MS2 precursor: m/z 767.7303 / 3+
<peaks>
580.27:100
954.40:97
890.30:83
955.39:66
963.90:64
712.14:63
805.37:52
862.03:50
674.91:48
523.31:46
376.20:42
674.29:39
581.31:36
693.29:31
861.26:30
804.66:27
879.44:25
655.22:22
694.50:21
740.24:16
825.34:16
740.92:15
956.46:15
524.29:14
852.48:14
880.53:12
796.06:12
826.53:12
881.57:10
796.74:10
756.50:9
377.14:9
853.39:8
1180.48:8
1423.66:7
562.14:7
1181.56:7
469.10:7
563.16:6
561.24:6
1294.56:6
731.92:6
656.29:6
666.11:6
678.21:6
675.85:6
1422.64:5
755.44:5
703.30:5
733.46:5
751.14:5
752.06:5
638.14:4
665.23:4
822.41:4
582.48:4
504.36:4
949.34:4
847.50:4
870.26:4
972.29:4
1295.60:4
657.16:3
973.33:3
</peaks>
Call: (+229.16)-GLYDFEPENQGELGFK(+229.16)
Match confidence: near certain, 99%
Calculated monoisotopic mass: 2300.1731 Da | Precursor mass error: -1.7 ppm | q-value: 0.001 | Taxon: Homo sapiens
Fragment assignments: 376.20 y1; 523.31 y2; 580.27 y3; 693.29 y4; 822.41 y5; 879.44 y6; 504.36 y7++; 561.24 y8++; 674.29 y10++; 678.21 b4; 825.34 b5; 954.40 b6; 1180.48 b8; 1294.56 b9; 1422.64 b10; 712.14 b10++; 740.24 b11++; 804.66 b12++; 861.26 b13++; 890.30 b14++; 963.90 b15++; 796.06 b12-H2O++; 852.48 b13-H2O++; 377.14 y1 isotope; 524.29 y2 isotope; 581.31 y3 isotope; 880.53 y6 isotope; 955.39 b6 isotope; 1181.56 b8 isotope; 1295.60 b9 isotope

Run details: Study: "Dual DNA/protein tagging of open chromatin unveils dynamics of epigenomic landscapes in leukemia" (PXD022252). The sample comes from Homo sapiens. Protease: trypsin. These are CID spectra acquired on LTQ Orbitrap. Fragment tolerance: 0.5 m/z.